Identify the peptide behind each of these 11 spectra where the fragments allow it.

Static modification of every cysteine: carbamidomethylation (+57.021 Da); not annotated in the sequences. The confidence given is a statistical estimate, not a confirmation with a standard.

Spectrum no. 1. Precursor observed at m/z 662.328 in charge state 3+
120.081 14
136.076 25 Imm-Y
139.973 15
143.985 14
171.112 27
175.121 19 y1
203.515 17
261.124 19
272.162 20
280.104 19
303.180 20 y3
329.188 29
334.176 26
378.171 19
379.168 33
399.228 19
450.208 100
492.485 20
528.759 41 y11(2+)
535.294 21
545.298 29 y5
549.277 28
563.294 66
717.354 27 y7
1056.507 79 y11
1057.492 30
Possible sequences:
* GNPVSPYLTPGNAGDIEGAR (prob. 0.90)
Modified residues: none; Theoretical neutral mass: 1983.9650 Da; Protein: Nuclear receptor subfamily 2 group C member 2 isoform X1 (LOC113497937, A0A7E5VYZ4); Species: Trichoplusia ni

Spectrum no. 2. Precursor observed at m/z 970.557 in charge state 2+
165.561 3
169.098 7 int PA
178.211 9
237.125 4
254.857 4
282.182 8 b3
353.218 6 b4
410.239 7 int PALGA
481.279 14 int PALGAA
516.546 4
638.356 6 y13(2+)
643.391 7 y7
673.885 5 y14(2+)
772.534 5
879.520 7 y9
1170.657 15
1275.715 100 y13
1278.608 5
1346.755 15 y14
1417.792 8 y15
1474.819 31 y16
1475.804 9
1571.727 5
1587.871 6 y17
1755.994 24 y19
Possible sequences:
* ALPALGAAPEVAHVALGGVAR (prob. 0.90)
Modified residues: none; Theoretical neutral mass: 1939.1003 Da; Protein: Proteasome activator complex subunit 4B-like (LOC113498779, A0A7E5W289); Species: Trichoplusia ni

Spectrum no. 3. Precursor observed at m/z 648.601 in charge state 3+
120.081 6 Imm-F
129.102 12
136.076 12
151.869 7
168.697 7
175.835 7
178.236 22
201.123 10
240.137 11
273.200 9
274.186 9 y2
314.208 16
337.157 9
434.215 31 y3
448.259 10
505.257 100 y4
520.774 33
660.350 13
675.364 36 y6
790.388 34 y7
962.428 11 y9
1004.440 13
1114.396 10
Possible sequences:
* ATDGAFSCGDGDDGLACVR (prob. 0.90)
Modified residues: only the fixed ones; Theoretical neutral mass: 1942.7785 Da; Protein: Pyridoxal-dependent decarboxylase domain-containing protein 1 (LOC113494790, A0A7E5VL92); Species: Trichoplusia ni

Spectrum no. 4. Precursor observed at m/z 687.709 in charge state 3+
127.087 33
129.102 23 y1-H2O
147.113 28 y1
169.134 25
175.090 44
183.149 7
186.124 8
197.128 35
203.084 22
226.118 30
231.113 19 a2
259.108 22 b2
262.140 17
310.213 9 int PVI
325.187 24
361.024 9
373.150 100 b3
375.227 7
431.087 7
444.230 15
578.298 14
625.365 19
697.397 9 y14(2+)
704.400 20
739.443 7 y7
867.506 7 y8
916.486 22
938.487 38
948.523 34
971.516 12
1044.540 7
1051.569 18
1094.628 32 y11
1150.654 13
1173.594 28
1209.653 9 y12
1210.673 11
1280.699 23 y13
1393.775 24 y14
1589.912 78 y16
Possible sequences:
* [-17.0265]-QFNVPVIADGGIQSVGHIVK (prob. 0.99)
Modified residues: cyclisation to pyroglutamate on the N-terminus; Theoretical neutral mass: 2060.1055 Da

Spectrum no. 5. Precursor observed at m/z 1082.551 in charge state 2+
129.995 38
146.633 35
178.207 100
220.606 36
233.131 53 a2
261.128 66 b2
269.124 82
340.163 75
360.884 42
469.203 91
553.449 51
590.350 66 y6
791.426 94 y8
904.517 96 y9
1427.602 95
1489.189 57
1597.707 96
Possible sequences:
* M[+15.9949]LSSQNDQLQVISNSVGSLK (prob. 0.60)

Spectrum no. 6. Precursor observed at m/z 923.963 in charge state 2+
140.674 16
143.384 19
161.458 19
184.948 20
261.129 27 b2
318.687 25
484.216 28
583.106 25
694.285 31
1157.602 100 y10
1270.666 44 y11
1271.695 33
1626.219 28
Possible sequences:
* LM[+15.9949]NAMIGPSQNWLDLK (prob. 0.55)
* LMNAM[+15.9949]IGPSQNWLDLK (prob. 0.05)
Too few site-determining ions to place the modification firmly.

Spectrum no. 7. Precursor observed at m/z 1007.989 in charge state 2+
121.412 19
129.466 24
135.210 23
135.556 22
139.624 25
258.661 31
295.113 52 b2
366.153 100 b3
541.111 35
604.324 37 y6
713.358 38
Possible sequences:
* M[+15.9949]FAWGLNNYGQLGITGEK (prob. 0.60)

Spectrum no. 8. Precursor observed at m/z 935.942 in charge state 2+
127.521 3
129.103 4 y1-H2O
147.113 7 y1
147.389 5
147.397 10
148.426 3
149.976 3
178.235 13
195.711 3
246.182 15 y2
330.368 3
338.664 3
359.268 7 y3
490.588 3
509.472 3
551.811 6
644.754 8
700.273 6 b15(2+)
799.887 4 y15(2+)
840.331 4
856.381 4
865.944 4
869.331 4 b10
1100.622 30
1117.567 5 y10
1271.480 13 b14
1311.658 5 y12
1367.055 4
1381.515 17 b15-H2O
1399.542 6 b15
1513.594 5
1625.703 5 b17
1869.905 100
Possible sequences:
* GAGSGETGHDADTDQLLVK (prob. 0.99)
Modified residues: none; Theoretical neutral mass: 1869.8704 Da; Protein: GDP-mannose 4,6-dehydratase (LOC113503730, A0A7E5WLP2); Species: Trichoplusia ni

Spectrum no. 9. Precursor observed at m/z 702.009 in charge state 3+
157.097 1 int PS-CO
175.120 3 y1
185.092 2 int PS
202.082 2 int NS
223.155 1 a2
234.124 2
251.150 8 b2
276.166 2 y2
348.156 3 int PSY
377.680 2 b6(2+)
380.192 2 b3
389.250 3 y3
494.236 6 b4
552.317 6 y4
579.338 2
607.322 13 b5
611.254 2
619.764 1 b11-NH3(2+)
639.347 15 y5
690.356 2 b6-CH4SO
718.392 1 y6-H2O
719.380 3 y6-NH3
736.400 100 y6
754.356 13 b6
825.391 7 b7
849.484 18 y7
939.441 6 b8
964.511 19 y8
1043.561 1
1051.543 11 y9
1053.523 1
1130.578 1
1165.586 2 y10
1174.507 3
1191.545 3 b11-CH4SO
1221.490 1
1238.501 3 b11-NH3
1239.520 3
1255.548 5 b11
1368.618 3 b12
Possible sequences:
* LHENLM[+15.9949]ANNSDLPSYLTR (prob. 0.50)
* LHENLM[+15.9949]ANNSDLPSYITR (prob. 0.50)
Leucine and isoleucine cannot be told apart here.

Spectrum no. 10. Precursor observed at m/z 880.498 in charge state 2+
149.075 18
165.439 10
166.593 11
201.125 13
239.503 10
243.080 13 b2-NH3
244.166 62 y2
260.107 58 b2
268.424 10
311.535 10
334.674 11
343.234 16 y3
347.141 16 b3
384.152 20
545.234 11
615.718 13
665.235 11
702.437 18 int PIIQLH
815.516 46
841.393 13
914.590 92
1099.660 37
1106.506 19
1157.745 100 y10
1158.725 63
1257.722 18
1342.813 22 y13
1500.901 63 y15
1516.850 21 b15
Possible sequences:
* MQSAGGAPIIQLHLVPK (prob. 0.90)
Modified residues: none; Theoretical neutral mass: 1758.9815 Da; Protein: Phosphopantothenate--cysteine ligase (LOC113493400, A0A7E5VFV2); Species: Trichoplusia ni

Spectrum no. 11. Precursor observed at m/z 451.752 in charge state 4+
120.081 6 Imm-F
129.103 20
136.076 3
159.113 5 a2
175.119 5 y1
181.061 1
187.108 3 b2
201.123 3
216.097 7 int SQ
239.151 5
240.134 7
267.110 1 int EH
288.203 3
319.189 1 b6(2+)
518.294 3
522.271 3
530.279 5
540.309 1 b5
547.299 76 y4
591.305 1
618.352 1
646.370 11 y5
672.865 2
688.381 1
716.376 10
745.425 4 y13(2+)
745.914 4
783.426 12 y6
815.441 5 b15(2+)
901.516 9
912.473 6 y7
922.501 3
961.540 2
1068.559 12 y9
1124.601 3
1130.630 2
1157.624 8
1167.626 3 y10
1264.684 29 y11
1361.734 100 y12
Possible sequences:
* VSQKPPVGVEHVPFQR (prob. 0.99)
Modified residues: none; Theoretical neutral mass: 1802.9792 Da; Protein: Phosphoacetylglucosamine mutase (LOC113495499, A0A7E5VP73); Species: Trichoplusia ni

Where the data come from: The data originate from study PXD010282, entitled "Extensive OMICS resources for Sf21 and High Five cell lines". Organisms in this study: Spodoptera frugiperda and Trichoplusia ni. The protease here was trypsin. The peak lists were processed by MaxQuant, which moves fragments of known charge to their 1+ m/z.